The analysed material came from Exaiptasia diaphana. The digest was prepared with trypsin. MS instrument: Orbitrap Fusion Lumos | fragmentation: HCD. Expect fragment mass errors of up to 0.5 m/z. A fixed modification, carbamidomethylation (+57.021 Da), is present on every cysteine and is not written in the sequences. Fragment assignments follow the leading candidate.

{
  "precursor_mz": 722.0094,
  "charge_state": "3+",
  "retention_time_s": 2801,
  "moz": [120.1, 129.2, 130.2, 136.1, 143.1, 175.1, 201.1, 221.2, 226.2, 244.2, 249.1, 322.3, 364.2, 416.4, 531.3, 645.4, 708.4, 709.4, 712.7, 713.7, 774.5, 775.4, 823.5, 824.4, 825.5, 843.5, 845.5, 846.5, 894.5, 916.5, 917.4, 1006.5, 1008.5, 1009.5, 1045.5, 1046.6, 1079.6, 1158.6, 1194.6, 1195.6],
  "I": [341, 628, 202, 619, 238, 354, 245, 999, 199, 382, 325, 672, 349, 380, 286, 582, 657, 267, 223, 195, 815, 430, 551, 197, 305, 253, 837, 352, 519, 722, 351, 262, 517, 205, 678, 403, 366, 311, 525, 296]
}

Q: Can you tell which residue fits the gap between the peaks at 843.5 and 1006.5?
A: The gap equals 163.0 and corresponds to tyrosine (Y), which has a residue mass of 163.1.

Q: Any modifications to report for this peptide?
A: No, none.

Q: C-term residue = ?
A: R, that is, arginine.

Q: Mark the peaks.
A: 845.5 -> y7+; 774.5 -> y6+; 916.5 -> y8+; 1045.5 -> y9+; 136.1 -> imm Y; 645.4 -> y5+; 775.4 -> y6+ isotope; 1046.6 -> y9+ isotope; 244.2 -> b2+; 416.4 -> y3+; 175.1 -> y1+; 846.5 -> y7+ isotope; 917.4 -> y8+ isotope; 1158.6 -> y10+; 531.3 -> y4+; 1006.5 -> b9+; 843.5 -> b8+; 226.2 -> b2-H2O+

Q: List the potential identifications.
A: DKTPDGQTYLEAAENDQLR
Match confidence: confident, 99%

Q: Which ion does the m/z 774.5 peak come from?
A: m/z 774.5 is labelled y6+, which refers to the last 6 residues (ENDQLR), charge 1+.

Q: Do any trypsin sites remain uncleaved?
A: The sequence shows 1: after K2.